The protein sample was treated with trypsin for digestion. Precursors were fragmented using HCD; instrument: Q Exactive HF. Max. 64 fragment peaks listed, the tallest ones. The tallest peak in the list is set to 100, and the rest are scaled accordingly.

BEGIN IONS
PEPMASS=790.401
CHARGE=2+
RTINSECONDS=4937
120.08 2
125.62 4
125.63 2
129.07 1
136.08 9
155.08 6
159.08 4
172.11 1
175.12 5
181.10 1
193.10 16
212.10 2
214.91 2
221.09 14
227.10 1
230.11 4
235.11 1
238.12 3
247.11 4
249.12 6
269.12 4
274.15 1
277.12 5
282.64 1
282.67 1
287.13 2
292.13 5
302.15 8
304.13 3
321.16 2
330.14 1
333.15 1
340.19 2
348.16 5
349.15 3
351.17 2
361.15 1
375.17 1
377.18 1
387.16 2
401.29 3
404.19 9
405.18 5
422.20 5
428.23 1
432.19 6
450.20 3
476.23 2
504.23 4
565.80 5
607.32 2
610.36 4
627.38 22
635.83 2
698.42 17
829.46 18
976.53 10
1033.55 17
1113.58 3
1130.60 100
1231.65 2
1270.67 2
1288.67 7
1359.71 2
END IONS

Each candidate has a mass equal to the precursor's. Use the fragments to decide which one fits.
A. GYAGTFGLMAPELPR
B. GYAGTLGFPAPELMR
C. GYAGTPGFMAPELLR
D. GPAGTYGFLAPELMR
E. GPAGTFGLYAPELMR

The answer is C. Matched b and y ions by option: 10 for A, 10 for B, 16 for C, 5 for D and 2 for E.

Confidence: confident
Annotation: {"120.08": "imm. F", "129.07": "internal AG", "136.08": "imm. Y", "155.08": "internal PG", "159.08": "internal GT", "175.12": "y1", "193.10": "a2", "212.10": "internal AGT-H2O", "221.09": "b2", "227.10": "internal PE", "230.11": "internal AGT", "235.11": "internal YA", "292.13": "b3", "302.15": "internal PGF", "321.16": "a4", "340.19": "internal PEL", "349.15": "b4", "401.29": "y3", "422.20": "a5", "432.19": "b5-H2O", "450.20": "b5", "504.23": "internal PGFMA", "565.80": "y10(2+)", "607.32": "y11-H2O(2+)", "610.36": "y5-NH3", "627.38": "y5", "635.83": "y12-H2O(2+)", "698.42": "y6", "829.46": "y7", "976.53": "y8", "1033.55": "y9", "1113.58": "y10-NH3", "1130.60": "y10", "1231.65": "y11", "1270.67": "y12-H2O", "1288.67": "y12", "1359.71": "y13"}